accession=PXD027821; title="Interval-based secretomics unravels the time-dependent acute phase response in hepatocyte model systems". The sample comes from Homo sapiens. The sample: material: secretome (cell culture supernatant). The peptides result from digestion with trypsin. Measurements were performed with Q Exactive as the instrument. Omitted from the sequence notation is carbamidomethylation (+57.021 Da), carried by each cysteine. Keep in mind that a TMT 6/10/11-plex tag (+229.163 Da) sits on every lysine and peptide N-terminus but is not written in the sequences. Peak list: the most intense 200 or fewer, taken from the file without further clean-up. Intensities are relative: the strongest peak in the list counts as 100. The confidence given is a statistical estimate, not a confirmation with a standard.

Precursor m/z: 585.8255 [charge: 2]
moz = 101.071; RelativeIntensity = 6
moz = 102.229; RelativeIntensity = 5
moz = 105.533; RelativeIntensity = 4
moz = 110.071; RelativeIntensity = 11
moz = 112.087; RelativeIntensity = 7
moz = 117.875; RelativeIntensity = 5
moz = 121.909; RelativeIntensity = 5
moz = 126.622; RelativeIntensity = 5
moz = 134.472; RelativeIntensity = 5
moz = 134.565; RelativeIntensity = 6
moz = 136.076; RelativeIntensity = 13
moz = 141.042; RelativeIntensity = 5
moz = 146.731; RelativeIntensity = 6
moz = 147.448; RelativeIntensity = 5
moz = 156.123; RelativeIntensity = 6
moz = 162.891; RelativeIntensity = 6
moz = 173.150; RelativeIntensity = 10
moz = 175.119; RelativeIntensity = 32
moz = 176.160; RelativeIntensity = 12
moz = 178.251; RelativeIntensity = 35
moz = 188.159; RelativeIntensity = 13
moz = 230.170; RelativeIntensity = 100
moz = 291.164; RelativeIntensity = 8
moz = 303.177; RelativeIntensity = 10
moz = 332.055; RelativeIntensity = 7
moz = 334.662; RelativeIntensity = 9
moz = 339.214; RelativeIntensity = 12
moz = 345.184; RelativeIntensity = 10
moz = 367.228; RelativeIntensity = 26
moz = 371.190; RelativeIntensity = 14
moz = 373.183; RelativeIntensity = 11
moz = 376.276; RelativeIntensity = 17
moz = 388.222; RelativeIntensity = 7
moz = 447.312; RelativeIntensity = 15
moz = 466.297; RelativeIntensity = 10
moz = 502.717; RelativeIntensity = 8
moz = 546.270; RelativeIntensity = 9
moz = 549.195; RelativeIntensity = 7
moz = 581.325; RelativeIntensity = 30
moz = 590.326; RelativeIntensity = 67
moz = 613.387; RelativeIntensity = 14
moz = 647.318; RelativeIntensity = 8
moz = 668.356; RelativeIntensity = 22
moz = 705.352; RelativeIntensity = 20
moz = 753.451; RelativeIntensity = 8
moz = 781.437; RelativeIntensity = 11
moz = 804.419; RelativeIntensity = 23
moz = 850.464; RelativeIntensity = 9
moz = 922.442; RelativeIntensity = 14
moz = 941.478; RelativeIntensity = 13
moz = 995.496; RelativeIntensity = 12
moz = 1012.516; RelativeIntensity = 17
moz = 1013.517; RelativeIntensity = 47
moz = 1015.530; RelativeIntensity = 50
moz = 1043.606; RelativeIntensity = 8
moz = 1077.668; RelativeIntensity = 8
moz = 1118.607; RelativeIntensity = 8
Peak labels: 230.170 -> intact tag; 590.326 -> y5; 175.119 -> y1; 581.325 -> b3; 367.228 -> b1; 804.419 -> y7; 668.356 -> b4; 705.352 -> y6; 110.071 -> imm(H); 781.437 -> b5; 373.183 -> y3-17; 466.297 -> b2; 303.177 -> y2; 850.464 -> b6-18; 112.087 -> imm(R-17); 101.071 -> imm(Q)
First choice: HVDSLSQR
Match probability: 99%
Explained intensity: 45%
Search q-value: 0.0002
Protein's organism: Homo sapiens
Measured neutral mass: 1169.636 Da